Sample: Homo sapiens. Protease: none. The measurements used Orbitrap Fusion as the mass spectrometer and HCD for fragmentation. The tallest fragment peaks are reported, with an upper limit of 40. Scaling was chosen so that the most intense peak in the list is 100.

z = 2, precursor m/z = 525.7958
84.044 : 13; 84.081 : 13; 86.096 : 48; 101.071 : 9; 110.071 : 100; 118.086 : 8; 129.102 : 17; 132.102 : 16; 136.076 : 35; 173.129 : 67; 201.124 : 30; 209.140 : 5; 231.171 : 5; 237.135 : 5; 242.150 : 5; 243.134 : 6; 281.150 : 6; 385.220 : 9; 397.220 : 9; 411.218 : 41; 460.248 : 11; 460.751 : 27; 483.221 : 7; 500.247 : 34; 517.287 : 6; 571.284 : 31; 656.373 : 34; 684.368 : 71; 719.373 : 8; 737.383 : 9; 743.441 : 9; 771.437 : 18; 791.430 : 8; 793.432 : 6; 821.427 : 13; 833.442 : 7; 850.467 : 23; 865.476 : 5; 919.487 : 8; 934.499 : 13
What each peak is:
ion	m/z
y1	132.102
y6	737.383
y7	850.467
b2	201.124
b7	791.430
b8	919.487
b8++	460.248
y2-H2O	242.150
y2-NH3	243.134
y6-H2O	719.373
y7-NH3	833.442
a2	173.129
parent-NH3++	517.287
imm E-H2O	84.044
imm K-NH3	84.081
imm L/I	86.096
imm Q	101.071
imm Y	136.076
Leading candidate: SLLKEGYQL
Assignment confidence: 98%
Other possibilities: none close
Formula: C48H79N11O15 | Precursor error: +1.3 ppm | Species: Homo sapiens | Residues the ladder does not order: S1-L2, K4-Y7
Likely co-fragmented peptide: RLDDAIHVL/2 at m/z 526.30, with y2 231.171, b3 385.220, b4 500.247, b5 571.284, b6 684.368, b7 821.427